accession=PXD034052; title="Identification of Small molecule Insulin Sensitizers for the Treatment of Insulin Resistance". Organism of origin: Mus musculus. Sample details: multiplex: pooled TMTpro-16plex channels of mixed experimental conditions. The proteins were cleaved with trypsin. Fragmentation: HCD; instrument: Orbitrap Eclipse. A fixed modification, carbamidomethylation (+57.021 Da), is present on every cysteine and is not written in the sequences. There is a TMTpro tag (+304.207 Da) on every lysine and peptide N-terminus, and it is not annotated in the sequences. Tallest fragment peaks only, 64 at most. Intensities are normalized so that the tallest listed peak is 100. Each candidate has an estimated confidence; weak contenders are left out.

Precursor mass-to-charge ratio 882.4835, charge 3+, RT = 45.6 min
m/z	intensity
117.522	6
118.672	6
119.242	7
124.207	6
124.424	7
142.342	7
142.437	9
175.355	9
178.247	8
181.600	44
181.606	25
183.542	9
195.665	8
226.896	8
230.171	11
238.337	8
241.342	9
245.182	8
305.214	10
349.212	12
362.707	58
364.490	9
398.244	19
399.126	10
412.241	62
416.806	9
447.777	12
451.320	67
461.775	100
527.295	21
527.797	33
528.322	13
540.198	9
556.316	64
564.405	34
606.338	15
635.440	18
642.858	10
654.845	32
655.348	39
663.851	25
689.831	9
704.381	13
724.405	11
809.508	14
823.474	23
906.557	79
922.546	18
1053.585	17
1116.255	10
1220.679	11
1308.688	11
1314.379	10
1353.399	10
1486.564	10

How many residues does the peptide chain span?
The peptide is 19 residues long.

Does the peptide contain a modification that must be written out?
No, none to report.

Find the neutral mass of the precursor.
Evaluating 3 × (m/z − 1.00728) gives 2644.429 Da.

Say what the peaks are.
461.78: b6++, 906.56: y6, 451.32: y1, 556.32: b2, 412.24: b5++, 362.71: b4++, 655.35: b9-H2O++ M+1, 564.41: y2, 654.85: b9-H2O++, 663.85: b9++, 823.47: b5, 527.30: b7++, 922.55: b6, 635.44: y3, 1053.59: b7, 809.51: y5, 528.32: a2, 704.38: b10-H2O++, 1308.69: b9-H2O, 724.41: b4, 1220.68: y9, 305.21: tag ion

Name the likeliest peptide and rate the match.
NHPAVVMWSVANEPSSALK
Match confidence: 0.99

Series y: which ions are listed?
y1, y2, y3, y5, y6 and y9.

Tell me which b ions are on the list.
b2, b4, b5, b6, b7 and b9.

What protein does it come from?
Beta-glucuronidase (Gusb, P12265), residues 435 to 453.

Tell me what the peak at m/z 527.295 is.
The peak at m/z 527.295 belongs to b7++, i.e. the first 7 residues (NHPAVVM), charge 2+.